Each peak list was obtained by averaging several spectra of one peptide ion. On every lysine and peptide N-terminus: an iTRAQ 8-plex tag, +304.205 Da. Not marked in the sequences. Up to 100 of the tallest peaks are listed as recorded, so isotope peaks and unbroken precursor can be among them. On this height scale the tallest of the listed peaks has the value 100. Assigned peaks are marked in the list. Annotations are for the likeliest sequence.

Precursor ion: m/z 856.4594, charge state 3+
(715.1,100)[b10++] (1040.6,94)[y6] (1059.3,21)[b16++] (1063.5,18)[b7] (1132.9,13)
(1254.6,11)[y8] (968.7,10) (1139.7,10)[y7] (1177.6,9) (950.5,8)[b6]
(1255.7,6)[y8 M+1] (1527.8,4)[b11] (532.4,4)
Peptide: NIDATMILHDVPFTEDK
Estimated confidence: probable
Modified residues: only the fixed ones
Source protein: 4-hydroxy-3-methylbut-2-en-1-yl diphosphate synthase (ferredoxin), chloroplastic (ISPG, F4K0E8)
Position in protein: 535-551
Residues whose order the peaks leave open: N1-M6, L8-H9, P12-D16

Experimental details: The sample was sourced from Arabidopsis thaliana. Tandem mass spectra were obtained by CID. Fragments were measured at unit resolution, so match them within 0.5 m/z.